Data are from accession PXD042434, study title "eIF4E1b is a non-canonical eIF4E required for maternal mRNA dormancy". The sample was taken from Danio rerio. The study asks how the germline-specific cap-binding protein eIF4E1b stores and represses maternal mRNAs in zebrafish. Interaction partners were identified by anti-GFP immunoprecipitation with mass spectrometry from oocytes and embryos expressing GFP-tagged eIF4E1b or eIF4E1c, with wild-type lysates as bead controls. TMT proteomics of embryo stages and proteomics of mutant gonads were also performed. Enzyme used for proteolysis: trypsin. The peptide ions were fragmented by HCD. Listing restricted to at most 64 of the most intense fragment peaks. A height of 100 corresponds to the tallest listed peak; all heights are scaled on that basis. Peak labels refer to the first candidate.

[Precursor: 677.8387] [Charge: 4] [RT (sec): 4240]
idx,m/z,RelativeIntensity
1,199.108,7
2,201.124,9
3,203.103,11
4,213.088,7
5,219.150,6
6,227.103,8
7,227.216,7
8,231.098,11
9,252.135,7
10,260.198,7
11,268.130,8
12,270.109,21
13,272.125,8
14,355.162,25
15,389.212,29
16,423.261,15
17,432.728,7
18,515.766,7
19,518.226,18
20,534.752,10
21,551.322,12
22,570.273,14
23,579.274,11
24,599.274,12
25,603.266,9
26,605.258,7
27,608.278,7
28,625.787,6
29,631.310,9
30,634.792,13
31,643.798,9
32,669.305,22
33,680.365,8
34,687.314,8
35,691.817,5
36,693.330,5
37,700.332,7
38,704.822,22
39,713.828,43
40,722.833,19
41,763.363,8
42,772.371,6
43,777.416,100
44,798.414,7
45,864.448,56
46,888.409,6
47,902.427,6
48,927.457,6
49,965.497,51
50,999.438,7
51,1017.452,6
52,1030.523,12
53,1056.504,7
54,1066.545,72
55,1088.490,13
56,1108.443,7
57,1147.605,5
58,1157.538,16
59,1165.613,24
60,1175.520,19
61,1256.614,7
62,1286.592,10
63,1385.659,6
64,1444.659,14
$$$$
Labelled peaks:
- y2 +IK, 260.198
- y3 +Y, 423.261
- y4 +Q, 551.322
- y5 +E, 680.365
- y6 +P, 777.416
- y6^2+, 389.212
- y7 +S, 864.448
- y7^2+, 432.728
- y8 +T, 965.497
- y9 +T, 1066.545
- y10 +V, 1165.613
- b8, 902.427
- b10 +AD, 1088.490
- b11 +S, 1175.520
- b13^2+ +PT, 687.314
- b14 +A, 1444.659
- b14^2+, 722.833
- b15^2+ +V, 772.371
- y10-H2O, 1147.605
- b3-H2O, 270.109
- b14-H2O^2+, 713.828
- b15-H2O^2+, 763.363
- int(PT), 199.108
- int(VT), 201.124
- int(TT), 203.103
- int(TE-H2O), 213.088
- int(PE), 227.103
- int(TE), 231.098
- int(PEQ), 355.162
- int(PEQY), 518.226
- int(PEQYI), 631.310
Best match: GTETEEVRADSPTAVVTTSPEQYIK
Probability: 99%
Mods: none | Elemental formula: C115H186N30O45 | Explained intensity: 68% | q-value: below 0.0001 | Observed mass: 2707.326 Da | Order not shown by the fragments: G1-R8, A9-D10, P12-T13, I24-K25